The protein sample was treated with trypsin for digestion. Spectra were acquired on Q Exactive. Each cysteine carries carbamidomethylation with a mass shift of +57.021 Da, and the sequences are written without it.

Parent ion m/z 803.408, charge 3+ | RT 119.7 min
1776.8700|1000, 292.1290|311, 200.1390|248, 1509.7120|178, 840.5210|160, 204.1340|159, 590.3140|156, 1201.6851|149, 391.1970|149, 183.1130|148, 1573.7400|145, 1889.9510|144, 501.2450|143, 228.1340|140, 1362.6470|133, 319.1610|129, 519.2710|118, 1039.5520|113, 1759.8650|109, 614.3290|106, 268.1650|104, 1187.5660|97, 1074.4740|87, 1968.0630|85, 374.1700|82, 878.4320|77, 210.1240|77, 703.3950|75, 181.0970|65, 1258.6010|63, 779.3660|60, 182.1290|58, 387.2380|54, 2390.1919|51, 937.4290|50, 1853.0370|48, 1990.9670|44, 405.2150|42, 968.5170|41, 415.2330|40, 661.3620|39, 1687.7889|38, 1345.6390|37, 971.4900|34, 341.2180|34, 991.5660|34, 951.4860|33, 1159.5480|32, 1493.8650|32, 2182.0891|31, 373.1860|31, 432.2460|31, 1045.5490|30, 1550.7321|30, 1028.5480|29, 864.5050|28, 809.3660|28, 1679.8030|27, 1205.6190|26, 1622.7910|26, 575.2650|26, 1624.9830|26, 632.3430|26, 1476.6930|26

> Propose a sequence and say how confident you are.
QVYQLPGLFCYAQHIASIDGK
Chance of being right: 0.99

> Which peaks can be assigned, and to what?
1776.8700 -> y16; 292.1290 -> YQ internal; 200.1390 -> a2; 1509.7120 -> y13; 204.1340 -> y2; 590.3140 -> y6; 391.1970 -> b3; 1889.9510 -> b16; 501.2450 -> b4-H2O; 228.1340 -> b2; 1362.6470 -> y12; 319.1610 -> y3; 519.2710 -> y5; 1039.5520 -> y10; 614.3290 -> b5-H2O; 268.1650 -> LPG internal; 374.1700 -> b3-NH3; 210.1240 -> b2-H2O; 703.3950 -> y7; 405.2150 -> YQL internal; 968.5170 -> y9; 415.2330 -> PGLF internal; 1687.7889 -> b14-H2O; 951.4860 -> y9-NH3; 373.1860 -> b3-H2O; 432.2460 -> y4; 1550.7321 -> b13-H2O; 1028.5480 -> b9-H2O; 1679.8030 -> y15; 1622.7910 -> y14; 575.2650 -> PGLFC internal; 632.3430 -> b5

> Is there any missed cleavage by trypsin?
There are none.

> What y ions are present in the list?
y2, y3, y4, y5, y6, y7, y9, y10, y12, y13, y14, y15 and y16.

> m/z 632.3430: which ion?
m/z 632.3430 = b5; the first 5 residues (QVYQL), charge 1+.

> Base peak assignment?
That's y16 at m/z 1776.8700, in other words the last 16 residues (PGLFCYAQHIASIDGK), charge 1+.